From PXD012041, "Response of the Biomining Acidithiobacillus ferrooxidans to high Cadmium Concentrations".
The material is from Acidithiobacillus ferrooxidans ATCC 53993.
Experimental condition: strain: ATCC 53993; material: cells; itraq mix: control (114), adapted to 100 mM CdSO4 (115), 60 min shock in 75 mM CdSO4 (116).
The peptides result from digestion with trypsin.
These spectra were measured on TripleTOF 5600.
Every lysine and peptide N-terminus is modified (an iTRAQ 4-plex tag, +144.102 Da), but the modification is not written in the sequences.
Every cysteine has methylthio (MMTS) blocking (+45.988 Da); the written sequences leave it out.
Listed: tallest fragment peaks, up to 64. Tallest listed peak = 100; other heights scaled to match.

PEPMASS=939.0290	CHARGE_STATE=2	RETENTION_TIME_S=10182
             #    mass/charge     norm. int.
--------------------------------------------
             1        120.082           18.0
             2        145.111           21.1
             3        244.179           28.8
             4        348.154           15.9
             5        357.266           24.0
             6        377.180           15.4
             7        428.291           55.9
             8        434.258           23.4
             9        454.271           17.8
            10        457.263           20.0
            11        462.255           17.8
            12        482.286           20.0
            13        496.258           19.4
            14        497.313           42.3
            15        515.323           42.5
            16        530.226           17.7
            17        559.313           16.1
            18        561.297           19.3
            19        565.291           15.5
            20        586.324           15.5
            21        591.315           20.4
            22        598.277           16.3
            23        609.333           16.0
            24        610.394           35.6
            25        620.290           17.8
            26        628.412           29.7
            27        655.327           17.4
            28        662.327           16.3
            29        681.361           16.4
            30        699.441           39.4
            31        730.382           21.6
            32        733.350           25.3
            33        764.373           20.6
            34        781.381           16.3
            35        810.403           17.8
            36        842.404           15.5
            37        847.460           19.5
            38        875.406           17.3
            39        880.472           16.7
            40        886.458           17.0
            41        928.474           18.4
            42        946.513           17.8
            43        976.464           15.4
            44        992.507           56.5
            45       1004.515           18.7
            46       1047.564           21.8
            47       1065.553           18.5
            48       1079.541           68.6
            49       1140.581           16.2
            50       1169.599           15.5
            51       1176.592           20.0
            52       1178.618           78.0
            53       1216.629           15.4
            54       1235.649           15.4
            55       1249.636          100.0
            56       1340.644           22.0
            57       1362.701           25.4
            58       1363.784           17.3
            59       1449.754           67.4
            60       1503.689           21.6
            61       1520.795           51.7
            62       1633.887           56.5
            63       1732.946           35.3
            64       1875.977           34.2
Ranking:
- VLASLAVSPMIAEYLR | 99%
Modifications: only the fixed ones | Formula: C83[13C]3H145N20[15N]O23S | Bonds covered: 8 of 15 | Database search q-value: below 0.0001 | Species: Acidithiobacillus ferrooxidans
Fragment annotation: 244.179 (b1), 357.266 (b2), 428.291 (b3), 497.313 (b4-H2O), 515.323 (b4), 610.394 (b5-H2O), 628.412 (b5), 699.441 (b6), 992.507 (y8), 1079.541 (y9), 1178.618 (y10), 1249.636 (y11), 1362.701 (y12), 1449.754 (y13), 1520.795 (y14), 1633.887 (y15)